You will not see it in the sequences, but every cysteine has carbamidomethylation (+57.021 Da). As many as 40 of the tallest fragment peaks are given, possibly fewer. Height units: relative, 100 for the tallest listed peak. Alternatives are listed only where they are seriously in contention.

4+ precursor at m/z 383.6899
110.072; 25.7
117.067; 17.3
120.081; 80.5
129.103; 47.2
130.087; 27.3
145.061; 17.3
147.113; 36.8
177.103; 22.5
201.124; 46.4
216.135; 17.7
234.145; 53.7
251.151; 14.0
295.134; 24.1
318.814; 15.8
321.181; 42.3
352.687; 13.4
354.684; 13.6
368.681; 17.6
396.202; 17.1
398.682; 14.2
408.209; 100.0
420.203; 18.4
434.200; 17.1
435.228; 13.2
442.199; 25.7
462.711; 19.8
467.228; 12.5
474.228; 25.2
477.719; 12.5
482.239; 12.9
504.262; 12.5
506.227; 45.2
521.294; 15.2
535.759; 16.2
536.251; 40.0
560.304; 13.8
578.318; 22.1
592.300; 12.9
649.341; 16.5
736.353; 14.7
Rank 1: SGGFLHHM(+15.99)AGLSSSK, 99%
Cleavages seen: 13 of 14
Assignments: [(147.113, "y1"), (234.145, "y2"), (321.181, "y3"), (408.209, "y4"), (521.294, "y5"), (578.318, "y6"), (467.228, "y9 2+"), (535.759, "y10 2+"), (592.300, "y11 2+"), (482.239, "y14 3+"), (145.061, "b2"), (736.353, "b7"), (368.681, "b7 2+"), (442.199, "b8 2+"), (295.134, "b8 3+"), (477.719, "b9 2+"), (318.814, "b9 3+"), (506.227, "b10 2+"), (129.103, "y1-H2O"), (130.087, "y1-NH3"), (216.135, "y2-H2O"), (560.304, "y6-H2O"), (435.228, "y9-CH4SO 2+"), (117.067, "a2"), (201.124, "int LS"), (251.151, "int LH"), (110.072, "immonium H"), (120.081, "immonium F")]

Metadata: Taxonomy: Homo sapiens. Fragmentation was carried out by HCD.